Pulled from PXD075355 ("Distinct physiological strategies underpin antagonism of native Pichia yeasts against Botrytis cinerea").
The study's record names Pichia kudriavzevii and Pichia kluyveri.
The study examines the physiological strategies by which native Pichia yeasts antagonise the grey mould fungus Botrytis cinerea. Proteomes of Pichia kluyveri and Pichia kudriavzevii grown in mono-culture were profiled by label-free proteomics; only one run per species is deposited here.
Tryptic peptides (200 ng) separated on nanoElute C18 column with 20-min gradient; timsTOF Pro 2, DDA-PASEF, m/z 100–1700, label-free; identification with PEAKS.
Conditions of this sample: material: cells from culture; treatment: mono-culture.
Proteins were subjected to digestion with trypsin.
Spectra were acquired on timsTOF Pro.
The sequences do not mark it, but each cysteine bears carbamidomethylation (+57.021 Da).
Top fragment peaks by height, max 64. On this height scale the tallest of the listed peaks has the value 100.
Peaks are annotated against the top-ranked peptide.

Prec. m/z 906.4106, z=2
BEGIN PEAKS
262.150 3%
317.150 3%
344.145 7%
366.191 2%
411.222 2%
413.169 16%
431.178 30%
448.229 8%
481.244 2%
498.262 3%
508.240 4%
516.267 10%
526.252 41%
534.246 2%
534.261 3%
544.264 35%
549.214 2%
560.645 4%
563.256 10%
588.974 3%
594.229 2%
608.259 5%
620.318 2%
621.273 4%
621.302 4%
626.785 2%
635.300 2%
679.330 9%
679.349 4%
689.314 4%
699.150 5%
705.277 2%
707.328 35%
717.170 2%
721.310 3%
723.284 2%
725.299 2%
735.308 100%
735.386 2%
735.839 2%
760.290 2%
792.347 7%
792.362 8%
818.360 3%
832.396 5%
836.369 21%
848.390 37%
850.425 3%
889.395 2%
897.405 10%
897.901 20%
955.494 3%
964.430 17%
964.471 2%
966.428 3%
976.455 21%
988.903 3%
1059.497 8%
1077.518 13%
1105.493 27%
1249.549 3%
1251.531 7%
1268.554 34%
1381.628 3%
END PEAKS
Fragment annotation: 262.150 is y2 +SR; 448.229 is y3 +W; 563.256 is y4 +D; 735.308 is y6 +N(+0.98)G; 848.390 is y7 +L; 976.455 is y8 +Q; 1105.493 is y9 +E; 1268.554 is y10 +Y; 1381.628 is y11 +L; 792.347 is y13++ +DS; 344.145 is b3 +DID; 431.178 is b4 +S; 544.264 is b5 +L; 707.328 is b6 +Y; 836.369 is b7 +E; 964.430 is b8 +Q; 1077.518 is b9 +L; 1249.549 is b11 +N(+0.98)G; 1251.531 is y10-NH3; 413.169 is b4-H2O; 526.252 is b5-H2O; 689.314 is b6-H2O; 818.360 is b7-H2O; 1059.497 is b9-H2O; 516.267 is a5; 679.330 is a6; 897.405 is p-H2O++; 897.901 is p-NH3++
Assignment: DIDSLYEQLN(+0.98)GDWSR
Certainty: possible, 45%
Precursor neutral mass: 1810.807 Da